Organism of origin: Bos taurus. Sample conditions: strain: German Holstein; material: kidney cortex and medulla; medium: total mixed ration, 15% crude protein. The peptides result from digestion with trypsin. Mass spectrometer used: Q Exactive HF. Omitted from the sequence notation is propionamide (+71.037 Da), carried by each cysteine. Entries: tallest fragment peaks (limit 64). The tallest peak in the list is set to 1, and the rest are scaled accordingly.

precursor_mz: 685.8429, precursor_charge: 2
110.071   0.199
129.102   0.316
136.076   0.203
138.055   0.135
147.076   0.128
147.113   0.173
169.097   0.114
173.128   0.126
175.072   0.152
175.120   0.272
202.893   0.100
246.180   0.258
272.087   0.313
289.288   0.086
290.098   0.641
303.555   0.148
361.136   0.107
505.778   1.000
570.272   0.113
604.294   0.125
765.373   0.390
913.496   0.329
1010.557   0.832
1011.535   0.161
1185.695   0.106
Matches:
#1 SSDAPPLVNEDVK, confident
Modifications: none; Elemental formula: C58H95N15O23; Calculated monoisotopic mass: 1369.6725 Da; Explained intensity: 69%; Measured neutral mass: 1369.671 Da; Order not shown by the fragments: P6-V8, N9-D11
Ion assignments:
y1-H2O 129.102
a2 147.076
y1 147.113
internal AP 169.097
b2 175.072
y2 246.180
b3-H2O 272.087
b3 290.098
b4 361.136
y9²⁺ 505.778
y5 604.294
y8 913.496
y9 1010.557